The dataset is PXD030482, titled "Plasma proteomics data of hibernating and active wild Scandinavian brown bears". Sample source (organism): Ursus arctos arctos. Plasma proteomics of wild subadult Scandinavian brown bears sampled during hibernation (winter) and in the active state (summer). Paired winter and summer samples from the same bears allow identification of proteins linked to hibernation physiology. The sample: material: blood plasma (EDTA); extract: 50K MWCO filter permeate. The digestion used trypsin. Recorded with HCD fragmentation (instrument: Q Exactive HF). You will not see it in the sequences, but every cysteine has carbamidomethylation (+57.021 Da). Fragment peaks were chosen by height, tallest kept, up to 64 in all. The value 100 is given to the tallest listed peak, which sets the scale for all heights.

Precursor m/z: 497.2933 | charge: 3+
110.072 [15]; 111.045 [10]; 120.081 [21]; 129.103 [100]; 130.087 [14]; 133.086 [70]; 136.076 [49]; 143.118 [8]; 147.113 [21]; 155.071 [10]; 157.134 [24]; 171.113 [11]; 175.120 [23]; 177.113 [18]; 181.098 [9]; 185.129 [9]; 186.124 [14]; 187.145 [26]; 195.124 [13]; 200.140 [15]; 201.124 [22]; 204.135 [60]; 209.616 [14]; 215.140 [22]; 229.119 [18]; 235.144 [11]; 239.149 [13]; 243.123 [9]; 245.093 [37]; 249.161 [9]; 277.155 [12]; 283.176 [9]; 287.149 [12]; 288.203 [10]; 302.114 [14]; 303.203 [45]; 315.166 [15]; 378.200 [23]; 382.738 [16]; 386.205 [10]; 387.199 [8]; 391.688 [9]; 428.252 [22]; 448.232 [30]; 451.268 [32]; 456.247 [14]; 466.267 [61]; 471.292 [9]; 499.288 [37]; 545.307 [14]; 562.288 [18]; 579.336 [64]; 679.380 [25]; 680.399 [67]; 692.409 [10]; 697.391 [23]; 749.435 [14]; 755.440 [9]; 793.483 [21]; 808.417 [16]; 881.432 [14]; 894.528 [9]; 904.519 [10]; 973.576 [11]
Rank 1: AKDIAPTLTLYVGK - near certain
Error: +1.9 ppm | Bond coverage: 11 of 13 | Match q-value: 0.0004
Assigned peaks: 129.103 = y1-H2O, 130.087 = y1-NH3, 136.076 = Imm-Y, 147.113 = y1, 186.124 = y2-H2O, 200.140 = b2, 204.135 = y2, 303.203 = y3, 315.166 = b3, 378.200 = internal TLY, 428.252 = b4, 466.267 = y4, 471.292 = a5, 499.288 = b5, 679.380 = b7-H2O, 680.399 = y6, 697.391 = b7, 793.483 = y7, 894.528 = y8, 973.576 = y9-H2O